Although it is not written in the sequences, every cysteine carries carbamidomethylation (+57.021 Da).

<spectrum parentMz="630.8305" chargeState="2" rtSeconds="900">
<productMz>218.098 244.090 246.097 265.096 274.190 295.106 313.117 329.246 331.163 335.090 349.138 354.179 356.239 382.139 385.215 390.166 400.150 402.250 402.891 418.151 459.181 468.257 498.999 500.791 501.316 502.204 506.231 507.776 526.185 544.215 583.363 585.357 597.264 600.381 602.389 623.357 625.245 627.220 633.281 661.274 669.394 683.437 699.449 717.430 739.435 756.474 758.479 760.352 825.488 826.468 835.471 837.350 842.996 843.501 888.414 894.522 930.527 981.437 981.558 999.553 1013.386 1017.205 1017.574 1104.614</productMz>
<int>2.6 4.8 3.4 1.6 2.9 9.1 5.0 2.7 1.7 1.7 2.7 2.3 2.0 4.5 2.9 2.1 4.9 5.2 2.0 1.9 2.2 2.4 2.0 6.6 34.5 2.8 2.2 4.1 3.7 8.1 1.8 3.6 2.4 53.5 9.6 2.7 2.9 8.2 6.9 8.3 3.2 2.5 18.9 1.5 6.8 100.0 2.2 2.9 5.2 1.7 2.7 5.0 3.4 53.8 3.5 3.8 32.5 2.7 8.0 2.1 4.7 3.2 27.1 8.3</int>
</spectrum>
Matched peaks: b3 = 244.090 | y2 = 274.190 | b4-18 = 313.117 | int. SSGV = 331.163 | int. SSSS = 349.138 | y3-17 = 385.215 | b5-18 = 400.150 | y3 = 402.250 | b5 = 418.151 | y4 = 501.316 | y5-17 = 583.363 | y5 = 600.381 | a8 = 633.281 | b8 = 661.274 | y6 = 699.449 | y7-17 = 739.435 | y7 = 756.474 | b9 = 760.352 | y8-18 = 825.488 | y8-17 = 826.468 | y8 = 843.501 | y9 = 930.527 | y10-18 = 999.553 | y10 = 1017.574 | y11 = 1104.614
Peptide call: (+27.99)-GASSSSGVVVQVR (0.90)
Modifications: formylation on the N-terminus
Formula: C51H89N17O20
Calculated mass: 1259.6470 Da
Precursor mass error: -0.4 ppm
Measured neutral mass: 1259.646 Da

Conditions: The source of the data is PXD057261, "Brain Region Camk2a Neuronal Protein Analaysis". Derived from Mus musculus. Experimental condition: extract: BONCAT-labelled protein enrichment (DBCO beads). Digestion protease: trypsin. Data acquired on timsTOF Pro.